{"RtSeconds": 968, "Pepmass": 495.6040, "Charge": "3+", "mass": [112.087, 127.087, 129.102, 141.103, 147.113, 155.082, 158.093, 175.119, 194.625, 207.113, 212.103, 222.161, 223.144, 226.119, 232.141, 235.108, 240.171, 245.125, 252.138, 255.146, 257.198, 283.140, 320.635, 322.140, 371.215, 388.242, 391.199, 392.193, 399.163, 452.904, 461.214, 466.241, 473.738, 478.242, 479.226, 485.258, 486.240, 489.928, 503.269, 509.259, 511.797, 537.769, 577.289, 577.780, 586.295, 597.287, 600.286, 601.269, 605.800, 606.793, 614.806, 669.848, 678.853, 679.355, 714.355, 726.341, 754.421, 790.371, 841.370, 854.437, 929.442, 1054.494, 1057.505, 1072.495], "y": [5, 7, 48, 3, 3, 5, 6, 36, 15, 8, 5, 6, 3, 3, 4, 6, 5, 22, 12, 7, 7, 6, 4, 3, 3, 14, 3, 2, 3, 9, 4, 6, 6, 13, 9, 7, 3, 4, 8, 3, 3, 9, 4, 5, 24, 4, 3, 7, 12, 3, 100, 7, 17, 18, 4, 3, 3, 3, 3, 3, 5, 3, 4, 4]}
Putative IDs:
* KKGPGAGSALDDGRR, probability 99%
Chemical formula: C60H105N23O21
Theoretical neutral mass: 1483.7855 Da
Precursor error: +3.1 ppm
Protein: AP-2 complex subunit alpha-1 (AP2A1, O95782)
Position in protein: 619-633
Neutral mass: 1483.790 Da
Residues whose order the peaks leave open: G7-A9, L10-D11, G13-R14
Interpreted peaks: [(112.087, "Imm-R-NH3"), (127.087, "int GP-CO"), (129.102, "b2^2"), (155.082, "int GP"), (158.093, "y1-NH3"), (175.119, "y1"), (194.625, "y3^2"), (212.103, "int GPG"), (226.119, "int PGA"), (240.171, "b2-NH3"), (252.138, "y4^2"), (257.198, "b2"), (283.140, "int GPGA"), (371.215, "y3-NH3"), (388.242, "y3"), (391.199, "y12^3"), (452.904, "y14^3"), (473.738, "y9^2"), (485.258, "y4-H2O"), (486.240, "y4-NH3"), (489.928, "p-NH3^3"), (503.269, "y4"), (509.259, "y10^2"), (537.769, "y11^2"), (577.289, "y12-H2O^2"), (577.780, "y12-NH3^2"), (586.295, "y12^2"), (600.286, "y5-H2O"), (601.269, "y5-NH3"), (605.800, "y13-H2O^2"), (614.806, "y13^2"), (669.848, "y14-H2O^2"), (678.853, "y14^2"), (679.355, "y14^2+i"), (714.355, "y6-NH3"), (754.421, "b9"), (929.442, "y9-NH3"), (1057.505, "y11-NH3")]

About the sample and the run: The sample originates from Homo sapiens. Sample details: clinical group: histologically normal; time: adult; material: frontal cortex; extract: basic reversed-phase peptide fractionation; method: basic reversed-phase fractionation, LTQ Orbitrap Elite; fraction: 12. The digestion used trypsin. The fragmentation method was HCD.